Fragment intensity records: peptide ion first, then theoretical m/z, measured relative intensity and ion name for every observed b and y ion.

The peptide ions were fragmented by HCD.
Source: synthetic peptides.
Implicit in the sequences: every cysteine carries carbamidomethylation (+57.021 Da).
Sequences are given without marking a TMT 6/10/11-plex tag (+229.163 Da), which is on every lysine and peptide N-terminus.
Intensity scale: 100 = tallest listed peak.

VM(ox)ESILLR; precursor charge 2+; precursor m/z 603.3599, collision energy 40
175.119|100 <y1>
288.203|7 <y2>
329.239|31 <b1>
401.287|6 <y3>
476.274|4 <b2>
514.371|6 <y4>
601.403|26 <y5>
605.317|5 <b3>
692.349|14 <b4>
730.446|11 <y6>
805.433|15 <b5>
877.481|1 <y7>
918.517|7 <b6>
1031.601|2 <b7>

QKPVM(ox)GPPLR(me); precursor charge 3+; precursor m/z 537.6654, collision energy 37
189.135|100 <y1>
302.219|4 <y2>
358.247|88 <b2^2+>
399.271|6 <y3>
406.773|6 <b3^2+>
456.308|45 <b4^2+>
496.324|14 <y4>
529.825|13 <b5^2+>
553.346|28 <y5>
558.336|57 <b6^2+>
606.862|6 <b7^2+>
627.384|10 <y9^2+>
700.381|8 <y6>
711.931|9 <b9^2+>
715.487|8 <b2>
896.502|7 <y8>
911.608|3 <b4>

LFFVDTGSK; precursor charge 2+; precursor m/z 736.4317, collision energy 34
343.254|100 <b1>
376.276|20 <y1>
463.308|11 <y2>
490.323|57 <b2>
520.329|22 <y3>
621.377|74 <y4>
637.391|37 <b3>
835.472|22 <y6>
851.486|38 <b5>
952.534|4 <b6>
982.541|19 <y7>
1009.556|2 <b7>
1096.588|3 <b8>
1129.609|25 <y8>

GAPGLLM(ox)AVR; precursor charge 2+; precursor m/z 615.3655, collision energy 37
175.119|97 <y1>
274.187|9 <y2>
287.192|39 <b1>
345.224|15 <y3>
358.229|92 <b2>
436.755|2 <y8^2+>
455.282|2 <b3>
512.303|30 <b4>
625.387|100 <b5>
738.471|59 <b6>
775.449|2 <y7>
872.502|16 <y8>
885.507|10 <b7>
943.539|4 <y9>
956.544|8 <b8>
1055.612|8 <b9>

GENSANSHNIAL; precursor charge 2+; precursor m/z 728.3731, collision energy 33
416.234|1 <b2>
513.744|25 <b8^2+>
530.277|1 <b3>
567.325|1 <y5>
570.765|100 <b9^2+>
617.309|2 <b4>
627.307|26 <b10^2+>
662.826|12 <b11^2+>
688.346|4 <b5>
802.389|7 <b6>
889.421|13 <b7>
1026.480|2 <b8>

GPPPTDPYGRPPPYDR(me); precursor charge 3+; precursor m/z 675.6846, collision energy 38
189.135|21 <y1>
287.192|9 <b1>
331.169|1 <y5^2+>
379.695|3 <y6^2+>
384.244|6 <b2>
486.257|1 <y8^2+>
564.278|2 <y4>
616.315|100 <y10^2+>
634.335|4 <b10^2+>
661.330|2 <y5>
679.398|2 <b5>
758.383|18 <y6>
772.878|1 <y13^2+>
794.425|40 <b6>
821.405|2 <y14^2+>
869.931|3 <y15^2+>
918.960|4 <b15^2+>

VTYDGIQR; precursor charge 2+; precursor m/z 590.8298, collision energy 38
175.119|43 <y1>
303.178|5 <y2>
329.239|23 <b1>
430.286|12 <b2>
473.283|100 <y4>
588.310|4 <y5>
593.350|7 <b3>
708.377|52 <b4>
751.373|6 <y6>
765.398|44 <b5>
852.421|24 <y7>
878.482|19 <b6>
1006.541|9 <b7>